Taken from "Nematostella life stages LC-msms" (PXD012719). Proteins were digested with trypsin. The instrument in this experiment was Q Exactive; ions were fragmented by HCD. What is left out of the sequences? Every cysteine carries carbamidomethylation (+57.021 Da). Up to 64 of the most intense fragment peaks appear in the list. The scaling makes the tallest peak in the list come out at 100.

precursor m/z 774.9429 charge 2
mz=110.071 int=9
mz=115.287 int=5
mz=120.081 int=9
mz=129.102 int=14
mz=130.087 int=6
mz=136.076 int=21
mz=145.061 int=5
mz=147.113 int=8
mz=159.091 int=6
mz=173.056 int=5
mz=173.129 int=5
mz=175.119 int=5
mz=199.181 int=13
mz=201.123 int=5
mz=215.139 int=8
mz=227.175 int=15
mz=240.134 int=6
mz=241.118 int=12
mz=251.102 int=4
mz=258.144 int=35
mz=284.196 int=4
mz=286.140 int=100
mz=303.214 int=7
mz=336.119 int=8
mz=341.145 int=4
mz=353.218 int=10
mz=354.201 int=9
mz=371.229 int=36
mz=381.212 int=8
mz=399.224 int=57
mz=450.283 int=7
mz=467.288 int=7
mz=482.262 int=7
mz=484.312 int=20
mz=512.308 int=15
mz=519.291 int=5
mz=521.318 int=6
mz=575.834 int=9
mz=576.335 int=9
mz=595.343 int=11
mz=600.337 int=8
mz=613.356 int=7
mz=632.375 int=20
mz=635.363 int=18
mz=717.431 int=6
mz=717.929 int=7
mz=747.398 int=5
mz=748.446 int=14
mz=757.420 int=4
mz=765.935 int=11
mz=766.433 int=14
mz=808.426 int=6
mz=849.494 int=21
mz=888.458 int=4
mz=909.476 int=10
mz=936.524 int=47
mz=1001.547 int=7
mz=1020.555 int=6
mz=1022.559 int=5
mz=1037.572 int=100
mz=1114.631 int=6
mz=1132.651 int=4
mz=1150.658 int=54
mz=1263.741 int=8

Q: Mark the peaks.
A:
147.113,y1
909.476,y7
1037.572,y8
519.291,y8^2
1150.658,y9
575.834,y9^2
1263.741,y10
632.375,y10^2
173.056,b1
286.140,b2
399.224,b3
512.308,b4
129.102,y1-18
130.087,y1-17
1020.555,y8-17
1132.651,y9-18
381.212,b3-18
145.061,a1
258.144,a2
371.229,a3
484.312,a4
765.935,precursor-18^2
766.433,precursor-17^2
199.181,internal LI-28
227.175,internal LI
136.076,imm. Y
159.091,imm. W
576.335,y9^2 isotope

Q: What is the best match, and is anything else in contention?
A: (+43.01)-ELILKYWDKGIK [0.90]

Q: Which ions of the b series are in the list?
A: b1, b2, b3 and b4.

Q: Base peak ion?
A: Ion b2 is the peak at m/z 286.140: the first 2 residues (EL), charge 1+.